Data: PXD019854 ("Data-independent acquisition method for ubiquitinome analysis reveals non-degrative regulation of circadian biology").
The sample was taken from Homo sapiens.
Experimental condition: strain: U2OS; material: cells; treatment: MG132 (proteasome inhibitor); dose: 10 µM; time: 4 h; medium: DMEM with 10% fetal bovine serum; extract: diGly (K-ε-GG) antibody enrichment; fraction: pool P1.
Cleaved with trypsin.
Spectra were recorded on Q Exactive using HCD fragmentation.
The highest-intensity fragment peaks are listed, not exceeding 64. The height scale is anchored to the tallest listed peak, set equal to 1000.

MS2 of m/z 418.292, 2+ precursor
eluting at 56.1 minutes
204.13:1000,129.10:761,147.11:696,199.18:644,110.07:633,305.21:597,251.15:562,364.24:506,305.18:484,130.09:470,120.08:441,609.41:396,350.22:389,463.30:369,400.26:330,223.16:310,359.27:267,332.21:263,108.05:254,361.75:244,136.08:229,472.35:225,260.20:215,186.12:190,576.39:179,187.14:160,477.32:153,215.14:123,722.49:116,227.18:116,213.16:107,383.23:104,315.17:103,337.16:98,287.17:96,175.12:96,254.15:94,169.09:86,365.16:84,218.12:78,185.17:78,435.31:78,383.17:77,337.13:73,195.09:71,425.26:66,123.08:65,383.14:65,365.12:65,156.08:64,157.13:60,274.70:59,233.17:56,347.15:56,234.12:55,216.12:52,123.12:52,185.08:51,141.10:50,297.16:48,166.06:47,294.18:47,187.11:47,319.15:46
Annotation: y1 147.11, y2 260.20, y3 359.27, y4 472.35, y5 609.41, y5++ 305.21, y6 722.49, y6++ 361.75, b2 227.18, b3 364.24, b4 477.32, b5 576.39, y1-H2O 129.10, y1-NH3 130.09, a2 199.18, HIV internal 350.22, LHIV internal 463.30, imm. H 110.07
ID: ILHIVIK [high]
Modified residues: none; Formula: C41H74N10O8; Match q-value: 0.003; Protein match: DnaJ homolog subfamily B member 5 (DNAJB5, O75953); Species: Homo sapiens; Neutral mass: 834.569 Da